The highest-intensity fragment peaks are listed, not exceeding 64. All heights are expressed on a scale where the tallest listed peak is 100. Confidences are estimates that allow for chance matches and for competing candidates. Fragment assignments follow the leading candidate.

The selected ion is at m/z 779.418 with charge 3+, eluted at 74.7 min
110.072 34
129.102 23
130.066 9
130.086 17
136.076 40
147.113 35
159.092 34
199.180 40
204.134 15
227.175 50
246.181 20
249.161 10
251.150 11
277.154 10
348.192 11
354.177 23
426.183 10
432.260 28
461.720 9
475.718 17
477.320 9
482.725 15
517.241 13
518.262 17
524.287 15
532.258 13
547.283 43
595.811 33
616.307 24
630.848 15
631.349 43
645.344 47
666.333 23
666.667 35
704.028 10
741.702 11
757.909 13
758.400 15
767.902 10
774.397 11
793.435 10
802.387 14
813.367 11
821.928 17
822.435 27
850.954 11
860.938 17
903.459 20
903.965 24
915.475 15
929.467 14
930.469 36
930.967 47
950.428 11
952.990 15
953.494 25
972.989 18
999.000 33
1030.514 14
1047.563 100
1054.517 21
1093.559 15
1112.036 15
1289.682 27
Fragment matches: 110.072 [H immonium], 129.102 [y1-H2O], 130.086 [y1-NH3], 136.076 [Y immonium], 147.113 [y1], 159.092 [W immonium], 199.180 [a2], 227.175 [b2], 246.181 [y2], 251.150 [int(LH)], 354.177 [int(PQQ)], 432.260 [y3], 477.320 [b4], 517.241 [int(PQQY)], 524.287 [y8++], 547.283 [b10++], 595.811 [b11++], 616.307 [int(PQQYV)], 645.344 [b12++], 666.333 [y17+++], 666.667 [y17+++ isotope], 704.028 [y18+++], 757.909 [b14++], 802.387 [int(PQQYVW)], 821.928 [b15++], 822.435 [b15++ isotope], 903.459 [b16++], 903.965 [b16++ isotope], 930.469 [y16++], 930.967 [y16++ isotope], 952.990 [b17++], 953.494 [b17++ isotope], 999.000 [y17++], 1047.563 [y8], 1093.559 [b10], 1289.682 [b12]
Best match: LLLHCEGRGNPVPQQYVWVK
P(correct): 99%
Chemical formula: C107H166N30O27S; Explained intensity: 72%; Backbone bonds with an ion: 12 of 19; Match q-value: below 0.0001; Protein's organism: Mus musculus; Observed mass: 2335.232 Da; Residues whose order the peaks leave open: C5-N10, P13-Q14

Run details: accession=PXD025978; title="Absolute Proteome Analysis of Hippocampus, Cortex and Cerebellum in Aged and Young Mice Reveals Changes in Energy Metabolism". Organism of origin: Mus musculus. Sample conditions: strain: C57BL/10J; extract: SDS lysate, MED FASP LysC and trypsin digest. For digestion, trypsin was used. Recorded with HCD fragmentation (instrument: Q Exactive HF).